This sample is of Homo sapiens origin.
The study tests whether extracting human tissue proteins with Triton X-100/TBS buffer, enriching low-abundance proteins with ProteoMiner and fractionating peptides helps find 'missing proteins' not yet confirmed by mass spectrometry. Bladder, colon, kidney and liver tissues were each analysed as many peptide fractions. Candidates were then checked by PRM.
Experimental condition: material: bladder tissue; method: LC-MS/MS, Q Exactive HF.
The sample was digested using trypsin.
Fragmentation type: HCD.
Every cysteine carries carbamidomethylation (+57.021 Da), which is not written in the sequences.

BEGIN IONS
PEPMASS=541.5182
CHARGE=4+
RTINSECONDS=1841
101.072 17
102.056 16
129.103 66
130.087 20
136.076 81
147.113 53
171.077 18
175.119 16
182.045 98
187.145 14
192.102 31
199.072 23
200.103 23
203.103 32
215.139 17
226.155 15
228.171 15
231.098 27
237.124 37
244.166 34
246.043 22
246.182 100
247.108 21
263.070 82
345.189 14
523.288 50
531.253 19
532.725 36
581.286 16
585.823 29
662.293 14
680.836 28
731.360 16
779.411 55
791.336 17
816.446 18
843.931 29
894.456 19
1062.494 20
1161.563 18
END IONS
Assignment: DM[+15.9949]ITEASQTPKEPTKEDVK, 90%
PTMs: oxidation on M2
Elemental formula: C90H151N23O36S
Precursor mass error: +1.1 ppm
Intensity explained: 42%
Protein match: Large ribosomal subunit protein mL62 (MRPL58, Q14197)
Residues: 156-174
Order not shown by the fragments: D1-M2, A6-T9, P10-E12, P13-D17
Explained peaks: 101.07 [Q immonium], 102.06 [E immonium], 129.10 [y1-H2O+], 130.09 [y1-NH3+], 147.11 [y1+], 199.07 [b2-CH4SO+], 228.17 [y2-H2O+], 246.18 [y2+], 263.07 [b2+], 585.82 [y10++], 779.41 [y14++], 816.45 [y7+], 843.93 [y15++], 894.46 [y16++]